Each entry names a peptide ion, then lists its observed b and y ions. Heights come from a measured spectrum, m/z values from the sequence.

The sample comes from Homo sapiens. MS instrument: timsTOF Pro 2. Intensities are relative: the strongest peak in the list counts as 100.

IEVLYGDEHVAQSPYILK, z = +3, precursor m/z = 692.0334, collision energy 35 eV
243.134(59) (b2)
260.197(46) (y2)
342.202(68) (b3)
373.281(31) (y3)
455.286(40) (b4)
528.753(42) (b9^2+)
578.288(8) (b10^2+)
578.330(14) (y10^2+)
633.397(23) (y5)
642.851(44) (y11^2+)
700.364(70) (y12^2+)
720.429(6) (y6)
721.352(55) (b13^2+)
728.875(49) (y13^2+)
810.407(100) (y14^2+)
848.488(47) (y7)
866.949(83) (y15^2+)
907.952(40) (b16^2+)
916.483(65) (y16^2+)
919.441(29) (b8)
919.525(47) (y8)
981.004(63) (y17^2+)
1018.593(49) (y9)
1056.500(6) (b9)
1155.652(34) (y10)
1284.695(55) (y11)
1399.722(29) (y12)
1456.743(14) (y13)

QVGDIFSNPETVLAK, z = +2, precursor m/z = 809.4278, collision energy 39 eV
218.150(47) (y2)
228.134(42) (b2)
285.156(34) (b3)
331.234(41) (y3)
400.183(37) (b4)
430.302(48) (y4)
513.267(100) (b5)
531.350(30) (y5)
660.335(68) (b6)
660.393(25) (y6)
747.367(57) (b7)
757.445(40) (y7)
861.410(14) (b8)
871.488(42) (y8)
958.520(83) (y9)
1105.589(28) (y10)
1218.673(5) (y11)
1287.622(30) (b12)
1390.721(15) (y13)
1400.706(6) (b13)

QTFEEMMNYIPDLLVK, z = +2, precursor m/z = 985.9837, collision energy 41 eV
359.265(54) (y3)
506.225(52) (b4)
635.267(87) (b5)
684.429(59) (y6)
766.308(100) (b6)
797.513(56) (y7)
960.576(84) (y8)
1011.391(44) (b8)
1074.619(11) (y9)
1336.700(61) (y11)

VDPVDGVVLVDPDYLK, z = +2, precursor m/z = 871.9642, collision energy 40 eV
260.197(32) (y2)
312.155(27) (b3)
411.224(25) (b4)
423.260(22) (y3)
526.251(18) (b5)
583.272(5) (b6)
635.340(62) (y5)
682.341(100) (b7)
750.367(30) (y6)
781.409(15) (b8)
849.435(42) (y7)
894.493(42) (b9)
962.519(39) (y8)
993.562(13) (b10)
1061.588(32) (y9)
1108.589(8) (b11)
1160.656(11) (y10)
1217.678(29) (y11)
1332.705(20) (y12)
1528.826(4) (y14)

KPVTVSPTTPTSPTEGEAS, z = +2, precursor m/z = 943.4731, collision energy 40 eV
325.223(65) (b3)
363.151(87) (y4)
492.194(100) (y5)
612.372(33) (b6)
690.294(97) (y7)
777.326(33) (y8)
810.472(13) (b8)
911.520(72) (b9)
975.427(47) (y10)
1109.620(58) (b11)
1196.652(60) (b12)

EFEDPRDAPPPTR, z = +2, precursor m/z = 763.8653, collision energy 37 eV
567.325(82) (y5)
638.362(40) (y6)
753.389(80) (y7)
889.369(35) (b7)
960.406(100) (b8)

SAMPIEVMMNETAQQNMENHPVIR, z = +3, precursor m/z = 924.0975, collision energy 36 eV
290.117(8) (b3)
484.324(47) (y4)
500.254(55) (b5)
555.280(91) (y9^2+)
621.383(71) (y5)
629.296(62) (b6)
718.857(67) (y12^2+)
728.365(31) (b7)
769.381(48) (y13^2+)
864.469(47) (y7)
956.444(55) (y16^2+)
990.446(58) (b9)
1021.964(63) (y17^2+)
1071.498(100) (y18^2+)
1136.019(80) (y19^2+)
1192.561(79) (y20^2+)
1241.088(75) (y21^2+)
1306.608(69) (y22^2+)